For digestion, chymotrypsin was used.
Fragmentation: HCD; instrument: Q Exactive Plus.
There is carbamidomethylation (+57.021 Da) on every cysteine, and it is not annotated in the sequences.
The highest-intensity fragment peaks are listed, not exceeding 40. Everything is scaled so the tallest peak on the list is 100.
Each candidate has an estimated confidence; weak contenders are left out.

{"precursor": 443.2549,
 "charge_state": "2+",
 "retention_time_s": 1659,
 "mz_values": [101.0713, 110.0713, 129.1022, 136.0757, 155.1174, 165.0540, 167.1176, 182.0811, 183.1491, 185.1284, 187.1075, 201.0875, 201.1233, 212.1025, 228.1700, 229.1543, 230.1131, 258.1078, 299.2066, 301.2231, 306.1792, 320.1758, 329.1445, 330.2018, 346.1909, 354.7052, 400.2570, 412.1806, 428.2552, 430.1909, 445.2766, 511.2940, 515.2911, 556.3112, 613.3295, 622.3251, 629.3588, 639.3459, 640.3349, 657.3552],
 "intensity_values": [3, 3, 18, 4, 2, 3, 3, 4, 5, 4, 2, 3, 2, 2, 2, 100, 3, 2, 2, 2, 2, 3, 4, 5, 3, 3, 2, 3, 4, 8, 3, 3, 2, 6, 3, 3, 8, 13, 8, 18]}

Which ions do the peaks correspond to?
m/z 229.1543: y2
m/z 330.2018: y3
m/z 228.1700: b2
m/z 299.2066: b3
m/z 556.3112: b5
m/z 657.3552: b6
m/z 639.3459: b6-H2O
m/z 640.3349: b6-NH3
m/z 320.1758: b6-H2O++
m/z 629.3588: a6
m/z 201.0875: int AE
m/z 212.1025: int QT-H2O
m/z 230.1131: int QT
m/z 258.1078: int EQ
m/z 329.1445: int AEQ
m/z 430.1909: int AEQT
m/z 101.0713: imm Q

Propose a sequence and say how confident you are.
KVAEQTPL
Estimated probability: 99%

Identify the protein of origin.
Aldehyde dehydrogenase X, mitochondrial (ALDH1B1, P30837), residues 209 to 216 (shared; other genes: 1).